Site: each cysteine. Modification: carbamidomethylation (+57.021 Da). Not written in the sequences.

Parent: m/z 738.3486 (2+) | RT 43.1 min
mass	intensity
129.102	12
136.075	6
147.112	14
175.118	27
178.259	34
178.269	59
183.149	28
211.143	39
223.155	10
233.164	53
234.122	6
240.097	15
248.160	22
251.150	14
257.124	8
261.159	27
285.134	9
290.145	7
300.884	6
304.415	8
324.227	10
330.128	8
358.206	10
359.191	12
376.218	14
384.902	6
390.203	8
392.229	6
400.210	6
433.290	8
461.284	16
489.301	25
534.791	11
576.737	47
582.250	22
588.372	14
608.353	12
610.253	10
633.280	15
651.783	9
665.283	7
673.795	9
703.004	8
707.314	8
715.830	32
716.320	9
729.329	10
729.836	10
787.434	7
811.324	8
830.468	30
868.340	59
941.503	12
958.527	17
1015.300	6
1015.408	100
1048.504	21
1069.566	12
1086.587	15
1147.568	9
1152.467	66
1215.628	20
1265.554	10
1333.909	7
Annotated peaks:
* 175.12 = y(1) +R
* 290.15 = y(2) +D
* 582.25 = y(4) +YE
* 811.32 = y(6) +ND
* 868.34 = y(7) +G
* 1015.41 = y(8) +F
* 1152.47 = y(9) +H
* 576.74 = y(9)²⁺
* 1265.55 = y(10) +I
* 633.28 = y(10)²⁺
* 211.14 = b(2) +PL
* 324.23 = b(3) +I
* 461.28 = b(4) +H
* 608.35 = b(5) +F
* 183.15 = a(2)
* 433.29 = a(4)
* 729.84 = p-NH3²⁺
* 223.16 = internal-IH-CO
* 251.15 = internal-IH
* 285.13 = internal-HF
* 136.08 = immonium Y
Possible identities:
1) PLIHFGNDYEDR (99%)
Mods: none
Monoisotopic mass: 1474.6841 Da
From protein: Major prion protein (PRNP, A0A096MLU4)
Position in protein: 113-124
Measured neutral mass: 1474.683 Da
Residues the ladder does not order: P1-L2, N7-D8, Y9-E10

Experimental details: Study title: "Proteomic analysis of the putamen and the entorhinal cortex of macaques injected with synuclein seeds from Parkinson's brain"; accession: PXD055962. Baboons were injected in the striatum with small or large alpha-synuclein proteopathic seeds purified from Parkinson's disease brains to study prion-like spreading in primates. Proteomics of the putamen (local) and entorhinal cortex (distant) was performed to assess temporal and spatial responses to seed injection. The sample: organism: Papio (baboon). The proteins had been digested by trypsin. Mass spectrometer Orbitrap Fusion Lumos, fragmentation HCD.